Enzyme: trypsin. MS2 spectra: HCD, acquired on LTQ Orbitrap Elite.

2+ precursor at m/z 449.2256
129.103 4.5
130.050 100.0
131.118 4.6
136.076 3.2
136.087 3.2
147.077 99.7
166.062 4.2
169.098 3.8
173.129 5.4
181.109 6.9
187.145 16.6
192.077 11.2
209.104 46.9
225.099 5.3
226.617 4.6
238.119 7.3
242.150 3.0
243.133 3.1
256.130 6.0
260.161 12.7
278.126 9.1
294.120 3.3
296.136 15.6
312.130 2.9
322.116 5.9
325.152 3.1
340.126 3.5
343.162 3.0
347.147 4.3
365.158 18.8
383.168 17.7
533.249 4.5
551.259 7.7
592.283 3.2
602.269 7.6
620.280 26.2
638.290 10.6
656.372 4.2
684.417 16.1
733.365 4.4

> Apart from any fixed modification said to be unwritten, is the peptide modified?
No, none.

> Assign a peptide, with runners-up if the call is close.
AHSSPASLQ - 99%

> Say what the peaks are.
y1-NH3 (130.05) | y1 (147.08) | int. PA (169.10) | a2 (181.11) | b2 (209.10) | int. HS (225.10) | int. SPA-H2O (238.12) | y2-H2O (242.15) | y2-NH3 (243.13) | int. SPA (256.13) | y2 (260.16) | b3-H2O (278.13) | int. HSS-H2O (294.12) | b3 (296.14) | int. HSS (312.13) | int. SSPA (343.16) | b4-H2O (365.16) | b4 (383.17) | b6-H2O (533.25) | b6 (551.26) | b7-H2O (620.28) | b7 (638.29) | b8-H2O (733.37)

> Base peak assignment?
Peak at m/z 130.050, assigned y1-NH3: the last residue (Q), charge 1+ after loss of ammonia.

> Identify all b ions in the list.
b2, b3, b4, b6 and b7.